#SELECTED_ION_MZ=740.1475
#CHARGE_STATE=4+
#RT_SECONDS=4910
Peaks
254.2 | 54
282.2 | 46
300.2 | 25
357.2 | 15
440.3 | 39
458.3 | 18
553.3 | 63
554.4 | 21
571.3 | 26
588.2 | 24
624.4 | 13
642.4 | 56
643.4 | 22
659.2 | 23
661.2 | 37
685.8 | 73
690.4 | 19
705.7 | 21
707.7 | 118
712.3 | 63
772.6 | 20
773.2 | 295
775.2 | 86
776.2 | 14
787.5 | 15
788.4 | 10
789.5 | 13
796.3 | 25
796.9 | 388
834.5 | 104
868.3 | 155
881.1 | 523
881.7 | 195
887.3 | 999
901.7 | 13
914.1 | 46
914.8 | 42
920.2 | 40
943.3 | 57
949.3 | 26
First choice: (ac)-ASVGTLAFDEYGRPFLIIK(itraq8)DQDR
ID confidence: confident, 99%
Mods: acetylation on the N-terminus and an iTRAQ 8-plex tag on K19 | Precursor error: +0.3 ppm | Intensity explained: 68% | Backbone bonds with an ion: 7 of 22 | Source protein: T-complex protein 1 subunit epsilon (Cct5, Q68FQ0) | Protein positions: 2-24 | Neutral mass: 2956.561 Da
Peak identities: 775.2 y10++ | 881.7 y12++ | 588.2 y12+++ | 773.2 y16+++ | 796.9 y17+++ | 834.5 y18+++ | 868.3 y19+++ | 887.3 y20+++ | 300.2 b3 | 357.2 b4 | 458.3 b5 | 571.3 b6 | 642.4 b7 | 705.7 b13++ | 282.2 b3-H2O | 440.3 b5-H2O | 553.3 b6-H2O | 554.4 b6-H2O 13C | 643.4 b7 13C

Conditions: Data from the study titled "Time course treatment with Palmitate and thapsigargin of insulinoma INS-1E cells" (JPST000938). This one is from Rattus rattus. The sample: material: INS-1E insulinoma cells; strain: INS-1E. The peptides come from proteins digested with trypsin. How were the spectra acquired? On LTQ Orbitrap Velos, using CID. The fragment scans are low resolution (about ±0.5 m/z).